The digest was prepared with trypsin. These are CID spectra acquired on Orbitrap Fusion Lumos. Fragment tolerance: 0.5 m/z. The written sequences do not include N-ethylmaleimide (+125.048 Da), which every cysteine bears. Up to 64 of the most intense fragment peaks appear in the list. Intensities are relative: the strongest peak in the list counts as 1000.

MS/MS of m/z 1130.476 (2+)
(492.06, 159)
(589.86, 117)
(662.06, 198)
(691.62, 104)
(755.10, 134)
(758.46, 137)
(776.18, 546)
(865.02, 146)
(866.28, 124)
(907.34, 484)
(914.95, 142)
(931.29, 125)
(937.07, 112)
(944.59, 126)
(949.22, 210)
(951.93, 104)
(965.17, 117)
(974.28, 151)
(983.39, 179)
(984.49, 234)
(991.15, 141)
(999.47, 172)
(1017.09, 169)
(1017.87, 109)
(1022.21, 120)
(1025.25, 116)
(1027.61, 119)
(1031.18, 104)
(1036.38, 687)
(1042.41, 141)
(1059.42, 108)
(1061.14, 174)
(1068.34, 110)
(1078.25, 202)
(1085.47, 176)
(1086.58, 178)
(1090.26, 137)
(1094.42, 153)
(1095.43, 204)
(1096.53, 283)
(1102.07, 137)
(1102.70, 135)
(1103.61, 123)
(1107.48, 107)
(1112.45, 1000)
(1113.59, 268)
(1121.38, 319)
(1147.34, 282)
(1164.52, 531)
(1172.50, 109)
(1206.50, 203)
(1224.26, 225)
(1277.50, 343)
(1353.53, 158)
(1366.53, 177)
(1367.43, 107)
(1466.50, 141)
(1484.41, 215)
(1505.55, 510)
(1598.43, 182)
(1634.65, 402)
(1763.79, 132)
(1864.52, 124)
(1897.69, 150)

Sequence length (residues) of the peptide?
Its length is 18 residues.

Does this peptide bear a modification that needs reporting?
Modifications to report: none.

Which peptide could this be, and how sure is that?
YMTTEECIQEMNGLESEK
How sure: 0.99

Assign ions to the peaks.
y4 492.06, y6 662.06, y7 776.18, y8 907.34, y9 1036.38, y10 1164.52, y11 1277.50, y12 1505.55, y13 1634.65, y14 1763.79, y15 1864.52, b6 755.10, b8 1096.53, b9 1224.26, b10 1353.53, b11 1484.41, b12 1598.43, b15 1897.69, y10-NH3 1147.34, b7-H2O 965.17, b8-H2O 1078.25, b9-H2O 1206.50, b11-H2O 1466.50, a8 1068.34, b7 or y16++ 983.39, precursor-H2O++ 1121.38

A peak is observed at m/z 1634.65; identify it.
m/z 1634.65 is identified as y13, representing the last 13 residues (ECIQEMNGLESEK), charge 1+.

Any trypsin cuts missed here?
No, none.